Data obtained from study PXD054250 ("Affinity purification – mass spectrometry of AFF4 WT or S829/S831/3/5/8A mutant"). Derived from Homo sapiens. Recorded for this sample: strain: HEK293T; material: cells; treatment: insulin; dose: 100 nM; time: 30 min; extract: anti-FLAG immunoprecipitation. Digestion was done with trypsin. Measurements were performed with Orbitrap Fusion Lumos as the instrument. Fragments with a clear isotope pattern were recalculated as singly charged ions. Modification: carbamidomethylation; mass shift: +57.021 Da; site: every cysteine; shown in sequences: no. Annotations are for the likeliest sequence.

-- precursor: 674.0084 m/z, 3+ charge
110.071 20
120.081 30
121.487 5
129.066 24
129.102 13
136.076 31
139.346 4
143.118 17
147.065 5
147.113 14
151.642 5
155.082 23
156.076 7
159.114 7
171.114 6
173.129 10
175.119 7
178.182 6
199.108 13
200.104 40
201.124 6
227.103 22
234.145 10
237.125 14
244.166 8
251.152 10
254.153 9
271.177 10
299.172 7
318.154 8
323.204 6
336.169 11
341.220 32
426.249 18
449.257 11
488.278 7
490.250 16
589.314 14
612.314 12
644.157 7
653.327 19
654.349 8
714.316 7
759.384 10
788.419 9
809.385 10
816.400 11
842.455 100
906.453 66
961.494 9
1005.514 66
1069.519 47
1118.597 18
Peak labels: y1+ +R 175.119, y4+ +PAM(+15.99) 490.250, y8+ 906.453, y9+ +Y 1069.519, y13++ 759.384, b2+ +GA 129.066, b3+ +A 200.104, b4+ +V 299.172, y4-CH4SO+ 426.249, y5-CH4SO+ 589.314, y8-CH4SO+ 842.455, y9-CH4SO+ 1005.514, y10-CH4SO+ 1118.597, a4+ 271.177, internal-PGV 254.153, internal-PTH 336.169, internal-PTHLY 612.314, immonium H 110.071, immonium F 120.081, immonium Y 136.076
Potential peptides:
1. GAAVGFPTHLYPGVYPAM(+15.99)R	very strong, 98%
Modifications: oxidation on M18 | Elemental formula: C94H138N24O24S | Error: -0.1 ppm | Intensity explained: 61% | Bonds covered: 8 of 18 | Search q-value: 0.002 | Taxon: Homo sapiens